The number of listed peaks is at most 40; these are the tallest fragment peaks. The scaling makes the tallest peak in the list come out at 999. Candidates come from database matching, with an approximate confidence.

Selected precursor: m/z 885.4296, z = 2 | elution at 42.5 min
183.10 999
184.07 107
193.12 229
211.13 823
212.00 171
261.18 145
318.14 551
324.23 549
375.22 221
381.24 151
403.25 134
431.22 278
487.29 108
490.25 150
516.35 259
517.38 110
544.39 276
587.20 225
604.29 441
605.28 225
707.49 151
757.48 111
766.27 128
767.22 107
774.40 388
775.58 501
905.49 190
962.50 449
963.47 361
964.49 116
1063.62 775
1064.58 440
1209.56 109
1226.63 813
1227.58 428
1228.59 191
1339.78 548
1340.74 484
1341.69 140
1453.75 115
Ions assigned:
y3: 261.18
y4: 375.22
y5: 490.25
y6: 604.29
y8: 774.40
y9: 905.49
y10: 962.50
y11: 1063.62
y12: 1226.63
y13: 1339.78
y15++: 775.58
b3: 318.14
b4: 431.22
b5: 544.39
b6: 707.49
y8-NH3: 757.48
y12-NH3: 1209.56
a2: 193.12
a4: 403.25
a5: 516.35
y6 13C: 605.28
y11 13C: 1064.58
y12 13C: 1227.58
y13 13C: 1340.74
Leading candidate: GYPILYTGMGINDNGGK (very high, 99%)
Elemental formula: C78H120N20O25S
Monoisotopic mass: 1768.8454 Da
Error: -0.4 ppm
Cleavages seen: 12 of 16
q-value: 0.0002
Source protein: Pyrrolo-quinoline quinone (Ccel_2463, B8I627)
Neutral mass: 1768.845 Da
Residues the ladder does not order: G1-Y2, G10-I11, G15-K17

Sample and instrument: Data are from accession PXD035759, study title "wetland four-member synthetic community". Sample details: organism: Ruminiclostridium cellulolyticum + Desulfovibrio vulgaris + Methanospirillum hungatei + Methanosaeta concilii; strain: H10 + Hildenborough + JF-1 + GP6; material: cells (quad-culture cell pellet); medium: modified VM medium with 10 g/L cellulose. The proteins had been digested by trypsin. Recorded with HCD fragmentation (instrument: LTQ Orbitrap Elite). MS2 resolution: low (0.5 m/z tolerance).